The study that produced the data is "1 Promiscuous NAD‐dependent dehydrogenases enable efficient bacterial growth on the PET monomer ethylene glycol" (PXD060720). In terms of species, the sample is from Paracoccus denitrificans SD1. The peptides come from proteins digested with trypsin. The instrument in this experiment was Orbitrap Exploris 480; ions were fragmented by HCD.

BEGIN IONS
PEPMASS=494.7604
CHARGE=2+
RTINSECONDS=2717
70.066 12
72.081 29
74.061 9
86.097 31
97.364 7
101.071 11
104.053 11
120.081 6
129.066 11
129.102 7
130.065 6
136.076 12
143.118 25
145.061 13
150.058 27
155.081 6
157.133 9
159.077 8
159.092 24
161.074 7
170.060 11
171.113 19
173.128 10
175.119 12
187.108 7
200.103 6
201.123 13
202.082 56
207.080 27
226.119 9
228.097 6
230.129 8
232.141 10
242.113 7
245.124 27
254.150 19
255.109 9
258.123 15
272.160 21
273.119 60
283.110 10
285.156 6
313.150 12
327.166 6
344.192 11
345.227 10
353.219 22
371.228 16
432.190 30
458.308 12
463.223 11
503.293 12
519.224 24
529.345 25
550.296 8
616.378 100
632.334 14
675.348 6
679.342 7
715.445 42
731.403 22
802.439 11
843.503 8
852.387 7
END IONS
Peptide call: AVTVVSPGAGM [0.99]
Mods: none
Chemical formula: C42H73N11O14S
Theoretical neutral mass: 987.5059 Da
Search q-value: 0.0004
Organism: Paracoccus denitrificans
Peak labels: Imm-P 70.066; Imm-V 72.081; Imm-T 74.061; Imm-M 104.053; a2 143.118; y1 150.058; b2 171.113; y2 207.080; PGA internal 226.119; SPG internal 242.113; b3-H2O 254.150; b3 272.160; SPGA internal 313.150; b4-H2O 353.219; b4 371.228; y5 432.190; y6 519.224
Likely co-fragmented peptide: SGGAVSAILGR [z=2] - b2 145.061; y1 175.119; b3 202.082; y2 232.141; b4 273.119; y3 345.227; y4 458.308; y5 529.345; y6 616.378; y7 715.445; y9 843.503